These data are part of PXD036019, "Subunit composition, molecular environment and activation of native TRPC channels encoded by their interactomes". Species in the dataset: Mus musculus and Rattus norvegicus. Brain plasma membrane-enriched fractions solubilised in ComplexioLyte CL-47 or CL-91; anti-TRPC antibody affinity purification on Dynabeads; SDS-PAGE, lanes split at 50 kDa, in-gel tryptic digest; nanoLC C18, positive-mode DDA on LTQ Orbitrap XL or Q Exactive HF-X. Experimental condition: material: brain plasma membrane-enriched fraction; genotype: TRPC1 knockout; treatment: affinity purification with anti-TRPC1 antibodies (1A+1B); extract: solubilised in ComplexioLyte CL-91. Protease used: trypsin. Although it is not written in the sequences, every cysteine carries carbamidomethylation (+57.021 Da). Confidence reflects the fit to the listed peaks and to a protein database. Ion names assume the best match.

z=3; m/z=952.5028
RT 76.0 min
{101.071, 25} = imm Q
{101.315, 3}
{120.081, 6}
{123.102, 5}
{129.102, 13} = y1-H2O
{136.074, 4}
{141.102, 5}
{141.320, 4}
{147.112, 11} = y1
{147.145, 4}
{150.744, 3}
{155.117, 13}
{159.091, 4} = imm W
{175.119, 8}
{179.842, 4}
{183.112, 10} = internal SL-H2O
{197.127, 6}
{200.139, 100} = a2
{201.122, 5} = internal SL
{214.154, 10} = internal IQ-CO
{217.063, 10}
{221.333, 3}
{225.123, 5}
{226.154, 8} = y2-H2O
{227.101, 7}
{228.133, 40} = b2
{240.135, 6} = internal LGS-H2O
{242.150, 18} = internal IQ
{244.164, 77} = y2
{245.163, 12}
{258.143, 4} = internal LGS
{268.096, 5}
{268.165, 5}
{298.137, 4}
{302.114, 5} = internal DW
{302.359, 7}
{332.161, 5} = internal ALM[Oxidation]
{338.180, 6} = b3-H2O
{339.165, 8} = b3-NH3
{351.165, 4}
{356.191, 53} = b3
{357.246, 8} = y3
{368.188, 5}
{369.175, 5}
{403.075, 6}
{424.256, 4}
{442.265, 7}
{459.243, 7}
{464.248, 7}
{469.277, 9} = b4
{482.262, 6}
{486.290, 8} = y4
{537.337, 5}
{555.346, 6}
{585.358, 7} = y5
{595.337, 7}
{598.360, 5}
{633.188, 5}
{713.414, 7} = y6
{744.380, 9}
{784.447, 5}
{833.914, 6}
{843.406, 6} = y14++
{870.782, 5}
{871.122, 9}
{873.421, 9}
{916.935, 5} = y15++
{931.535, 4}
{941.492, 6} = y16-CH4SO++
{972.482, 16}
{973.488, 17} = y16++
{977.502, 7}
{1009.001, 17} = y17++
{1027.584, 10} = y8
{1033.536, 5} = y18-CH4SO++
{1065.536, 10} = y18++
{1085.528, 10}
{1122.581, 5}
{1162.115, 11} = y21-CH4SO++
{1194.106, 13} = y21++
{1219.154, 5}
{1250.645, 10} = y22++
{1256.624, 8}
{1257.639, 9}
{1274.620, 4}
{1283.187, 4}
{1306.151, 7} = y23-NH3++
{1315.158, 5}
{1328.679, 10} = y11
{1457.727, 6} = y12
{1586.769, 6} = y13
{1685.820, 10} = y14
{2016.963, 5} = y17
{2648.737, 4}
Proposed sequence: NIQLGSLIALM[Oxidation]VEEGEDWKQVEIPK (near certain)
PTMs: oxidation on M11
Chemical formula: C127H207N31O41S
Precursor error: +2.8 ppm
Protein's organism: Mus musculus